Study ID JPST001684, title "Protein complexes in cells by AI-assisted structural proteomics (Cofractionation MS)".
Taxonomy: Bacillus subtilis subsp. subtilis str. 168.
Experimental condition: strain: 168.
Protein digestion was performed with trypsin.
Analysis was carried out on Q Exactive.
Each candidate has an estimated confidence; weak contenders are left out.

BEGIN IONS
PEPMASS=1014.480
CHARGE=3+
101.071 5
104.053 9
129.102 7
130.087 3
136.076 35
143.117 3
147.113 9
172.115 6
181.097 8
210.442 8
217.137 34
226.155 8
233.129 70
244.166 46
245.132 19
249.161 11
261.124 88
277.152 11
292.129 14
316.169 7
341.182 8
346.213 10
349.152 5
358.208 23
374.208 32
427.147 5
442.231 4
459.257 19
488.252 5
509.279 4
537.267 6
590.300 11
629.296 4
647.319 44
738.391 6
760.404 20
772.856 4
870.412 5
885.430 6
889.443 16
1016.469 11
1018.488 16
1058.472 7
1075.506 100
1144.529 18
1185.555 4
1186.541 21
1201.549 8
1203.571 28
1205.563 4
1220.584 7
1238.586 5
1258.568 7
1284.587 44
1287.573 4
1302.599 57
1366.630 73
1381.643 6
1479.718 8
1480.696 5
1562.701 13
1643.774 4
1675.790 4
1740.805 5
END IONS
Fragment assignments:
- 101.071: immonium Q
- 104.053: immonium M
- 129.102: y1-H2O
- 130.087: y1-NH3
- 136.076: immonium Y
- 147.113: y1
- 217.137: a2
- 226.155: y2-H2O
- 233.129: int PY-CO
- 244.166: y2
- 245.132: b2
- 249.161: int YI-CO
- 261.124: int PY
- 277.152: int YI
- 292.129: int YQ
- 316.169: b3
- 341.182: y3-NH3
- 349.152: int YQG
- 358.208: y3
- 374.208: int PYI
- 442.231: y4-NH3
- 459.257: y4
- 488.252: b5
- 537.267: int PYIY
- 590.300: y5
- 647.319: y6
- 738.391: b7
- 760.404: y7
- 772.856: b14-H2O++
- 870.412: y15++
- 885.430: b8
- 889.443: y8
- 1016.469: b9
- 1018.488: y9
- 1058.472: y10-NH3
- 1075.506: y10
- 1144.529: b10
- 1185.555: y11-H2O
- 1186.541: y11-NH3
- 1201.549: b11
- 1203.571: y11
- 1284.587: b12-H2O
- 1302.599: b12
- 1366.630: y12
- 1381.643: b13-H2O
- 1479.718: y13
- 1562.701: b14
- 1675.790: b15
Best candidate: MLATAIHM[+15.9949]MQGTPYIYQGEELGMTNPK
Match probability: 0.95
Not ruled out: none
Calculated mass: 3040.4167 Da
Intensity explained: 92%
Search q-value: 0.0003
Species: Bacillus subtilis
Neutral mass: 3040.418 Da